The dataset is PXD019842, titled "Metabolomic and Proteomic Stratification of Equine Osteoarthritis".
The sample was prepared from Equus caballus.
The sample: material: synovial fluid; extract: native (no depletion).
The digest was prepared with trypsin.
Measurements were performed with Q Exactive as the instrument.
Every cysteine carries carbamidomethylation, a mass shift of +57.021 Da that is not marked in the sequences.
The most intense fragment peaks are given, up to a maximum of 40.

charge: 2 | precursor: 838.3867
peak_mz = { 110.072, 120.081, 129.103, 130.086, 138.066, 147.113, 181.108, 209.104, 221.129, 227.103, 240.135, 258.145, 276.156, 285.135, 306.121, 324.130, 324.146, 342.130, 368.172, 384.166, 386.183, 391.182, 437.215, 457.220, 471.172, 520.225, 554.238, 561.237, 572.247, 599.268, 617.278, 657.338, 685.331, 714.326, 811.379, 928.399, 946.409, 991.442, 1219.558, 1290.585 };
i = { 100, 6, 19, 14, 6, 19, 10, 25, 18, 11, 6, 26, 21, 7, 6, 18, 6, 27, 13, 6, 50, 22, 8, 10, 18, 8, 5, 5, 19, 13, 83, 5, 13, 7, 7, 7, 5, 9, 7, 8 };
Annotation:
  147.113 y1 +K
  276.156 y2 +E
  391.182 y3 +D
  520.225 y4 +E
  617.278 y5 +P
  991.442 y8 +CTL
  1219.558 y10 +DI
  1290.585 y11 +A
  714.326 y12 2+ +H
  386.183 b3 +TFH
  457.220 b4 +A
  572.247 b5 +D
  685.331 b6 +I
  946.409 b8 +CT
  129.103 y1-H2O
  130.086 y1-NH3
  258.145 y2-H2O
  599.268 y5-H2O
  368.172 b3-H2O
  554.238 b5-H2O
  928.399 b8-H2O
  221.129 a2
  657.338 a6
  181.108 int HA-CO
  209.104 int HA
  227.103 int PE
  285.135 int FH
  324.130 int HAD
  342.130 int PED
  437.215 int HADI
  471.172 int PEDE
  110.072 imm. H
  120.081 imm. F
Likeliest peptide: TFHADICTLPEDEK [near certain, 99%]
Modifications: only the fixed ones; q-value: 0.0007; Observed mass: 1674.759 Da; Specificity: one end was not made by the enzyme; Residues the ladder does not order: T1-F2, C7-T8